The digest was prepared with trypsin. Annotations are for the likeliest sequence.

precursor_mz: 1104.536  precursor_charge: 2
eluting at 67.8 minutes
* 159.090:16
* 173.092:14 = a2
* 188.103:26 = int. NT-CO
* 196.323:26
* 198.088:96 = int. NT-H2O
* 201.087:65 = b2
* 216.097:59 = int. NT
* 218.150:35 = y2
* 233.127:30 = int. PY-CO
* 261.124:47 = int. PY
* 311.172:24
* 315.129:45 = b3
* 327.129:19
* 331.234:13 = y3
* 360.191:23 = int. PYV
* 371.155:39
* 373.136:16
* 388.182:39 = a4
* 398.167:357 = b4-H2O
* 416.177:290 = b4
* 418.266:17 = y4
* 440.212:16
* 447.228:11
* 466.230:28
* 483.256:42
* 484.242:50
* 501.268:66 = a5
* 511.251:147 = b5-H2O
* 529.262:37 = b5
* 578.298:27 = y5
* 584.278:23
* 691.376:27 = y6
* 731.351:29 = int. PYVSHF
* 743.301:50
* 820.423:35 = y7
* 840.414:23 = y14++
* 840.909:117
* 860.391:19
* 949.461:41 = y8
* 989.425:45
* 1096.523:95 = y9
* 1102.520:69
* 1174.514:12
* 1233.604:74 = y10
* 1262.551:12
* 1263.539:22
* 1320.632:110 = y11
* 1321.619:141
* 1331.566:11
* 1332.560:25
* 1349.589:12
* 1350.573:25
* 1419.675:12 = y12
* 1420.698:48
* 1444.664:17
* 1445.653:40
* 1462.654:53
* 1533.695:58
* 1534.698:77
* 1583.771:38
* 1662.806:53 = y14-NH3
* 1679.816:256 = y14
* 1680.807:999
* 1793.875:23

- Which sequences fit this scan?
  AENTIPYVSHFEELC[+57.0215]SLAK [99%]

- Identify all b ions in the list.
  b2, b3, b4 and b5.

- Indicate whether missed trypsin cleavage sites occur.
  None.